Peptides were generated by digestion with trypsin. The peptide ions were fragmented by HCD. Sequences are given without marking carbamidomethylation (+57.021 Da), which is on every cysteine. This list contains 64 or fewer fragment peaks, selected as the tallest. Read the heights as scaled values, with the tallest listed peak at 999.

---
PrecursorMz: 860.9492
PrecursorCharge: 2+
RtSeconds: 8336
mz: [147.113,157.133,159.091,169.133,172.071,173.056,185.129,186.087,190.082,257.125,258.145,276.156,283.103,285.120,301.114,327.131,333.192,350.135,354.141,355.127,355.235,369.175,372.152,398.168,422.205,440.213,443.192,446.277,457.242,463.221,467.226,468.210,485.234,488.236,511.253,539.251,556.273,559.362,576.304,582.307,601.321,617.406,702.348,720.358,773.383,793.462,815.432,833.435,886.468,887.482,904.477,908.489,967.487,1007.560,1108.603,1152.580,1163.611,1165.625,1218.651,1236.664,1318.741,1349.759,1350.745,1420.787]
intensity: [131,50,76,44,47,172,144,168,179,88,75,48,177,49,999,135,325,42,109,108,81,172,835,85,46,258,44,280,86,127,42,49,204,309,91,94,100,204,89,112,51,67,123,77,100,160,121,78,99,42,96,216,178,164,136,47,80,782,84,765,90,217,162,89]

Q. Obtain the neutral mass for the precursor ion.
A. Taking the proton mass 1.00728 off the m/z and then multiplying by 2 gives 1719.884 Da.

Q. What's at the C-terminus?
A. Lysine, symbol K.

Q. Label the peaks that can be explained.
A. 147.113 is y1 | 333.192 is y2 | 446.277 is y3 | 559.362 is y4 | 793.462 is y6 | 908.489 is y7 | 1007.560 is y8 | 1108.603 is y9 | 1165.625 is y10 | 1236.664 is y11 | 1349.759 is y12 | 1420.787 is y13 | 173.056 is b2 | 301.114 is b3 | 372.152 is b4 | 485.234 is b5 | 556.273 is b6 | 1218.651 is y11-H2O | 283.103 is b3-H2O | 354.141 is b4-H2O | 355.127 is b4-NH3 | 467.226 is b5-H2O | 468.210 is b5-NH3 | 539.251 is b6-NH3 | 457.242 is a5 | 157.133 is AL-CO internal | 185.129 is AL internal | 186.087 is GQ internal | 257.125 is GQA internal | 258.145 is GTV internal | 350.135 is DSF internal | 463.221 is DSFL internal | 159.091 is imm(W)

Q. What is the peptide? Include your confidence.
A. DGQALAGTVDSFLLWK
How sure: 99%